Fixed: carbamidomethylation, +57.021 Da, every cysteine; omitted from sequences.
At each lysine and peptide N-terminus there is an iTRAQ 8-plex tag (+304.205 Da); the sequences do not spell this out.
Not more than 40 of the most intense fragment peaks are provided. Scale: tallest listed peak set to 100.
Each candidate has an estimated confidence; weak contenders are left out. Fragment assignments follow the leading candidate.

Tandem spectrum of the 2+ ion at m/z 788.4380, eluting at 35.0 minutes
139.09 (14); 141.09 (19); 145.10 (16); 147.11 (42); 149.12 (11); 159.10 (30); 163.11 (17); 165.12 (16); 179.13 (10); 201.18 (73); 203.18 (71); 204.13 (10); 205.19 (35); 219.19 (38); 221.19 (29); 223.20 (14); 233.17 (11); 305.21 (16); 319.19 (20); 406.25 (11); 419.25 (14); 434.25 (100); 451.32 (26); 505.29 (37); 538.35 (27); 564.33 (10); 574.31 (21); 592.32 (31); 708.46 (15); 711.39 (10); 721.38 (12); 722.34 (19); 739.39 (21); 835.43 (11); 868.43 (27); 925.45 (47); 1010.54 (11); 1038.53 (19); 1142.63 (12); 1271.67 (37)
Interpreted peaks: 451.32 (y1), 538.35 (y2), 708.46 (y4), 419.25 (y5^2), 1142.63 (y8), 434.25 (b1), 505.29 (b2), 592.32 (b3), 739.39 (b4), 868.43 (b5), 925.45 (b6), 1038.53 (b7), 574.31 (b3-H2O), 721.38 (b4-H2O), 406.25 (a1), 564.33 (a3), 711.39 (a4), 1010.54 (a7)
Putative peptide: EASFEGISK (high)
Modified residues: only the fixed ones
Formula: C56[13C]14H114N16[15N]2O22
Calculated monoisotopic mass: 1574.8765 Da
Bond coverage: 8 of 8
Neutral mass: 1574.861 Da
Order taken from the database: none

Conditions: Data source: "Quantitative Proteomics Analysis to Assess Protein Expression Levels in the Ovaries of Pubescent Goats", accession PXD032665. The biological material was derived from Capra hircus. Sample conditions: strain: Anhui white goat; material: ovary; itraq mix: prepubertal and pubertal ovaries. Enzymatic digestion was performed using trypsin. Which instrument? Q Exactive HF.